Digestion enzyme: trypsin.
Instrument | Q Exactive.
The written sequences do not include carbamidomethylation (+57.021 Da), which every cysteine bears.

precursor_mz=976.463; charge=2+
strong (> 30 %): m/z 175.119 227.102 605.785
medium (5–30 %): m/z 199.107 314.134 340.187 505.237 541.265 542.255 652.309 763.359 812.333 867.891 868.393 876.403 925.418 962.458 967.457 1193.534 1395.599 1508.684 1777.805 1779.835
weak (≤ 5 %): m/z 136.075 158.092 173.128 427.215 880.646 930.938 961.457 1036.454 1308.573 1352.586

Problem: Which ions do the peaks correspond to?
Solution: 175.119 -> y(1)+; 505.237 -> y(4)+; 652.309 -> y(5)+; 812.333 -> y(6)+; 925.418 -> y(7)+; 541.265 -> y(8)++; 605.785 -> y(9)++; 763.359 -> y(12)++; 876.403 -> y(14)++; 427.215 -> b(4)+; 1777.805 -> b(15)+; 158.092 -> y(1)-NH3+; 1193.534 -> y(9)-NH3+; 1308.573 -> y(10)-NH3+; 1395.599 -> y(11)-NH3+; 1508.684 -> y(12)-NH3+; 867.891 -> y(14)-NH3++; 173.128 -> a(2)+; 967.457 -> prec-H2O++; 199.107 -> int. PE-CO; 227.102 -> int. PE; 314.134 -> int. SPE; 340.187 -> int. PEI; 868.393 -> y(14)-NH3++ isotope

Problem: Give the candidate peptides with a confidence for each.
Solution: LSPEISDERLCFSQDR
Confidence: very high
Alternatives: n/a

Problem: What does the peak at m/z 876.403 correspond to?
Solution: It is y(14)++ at m/z 876.403: the last 14 residues (PEISDERLCFSQDR), charge 2+.

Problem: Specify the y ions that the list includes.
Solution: y1, y4, y5, y6, y7, y8, y9, y12 and y14.

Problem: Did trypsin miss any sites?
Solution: 1, namely after R9.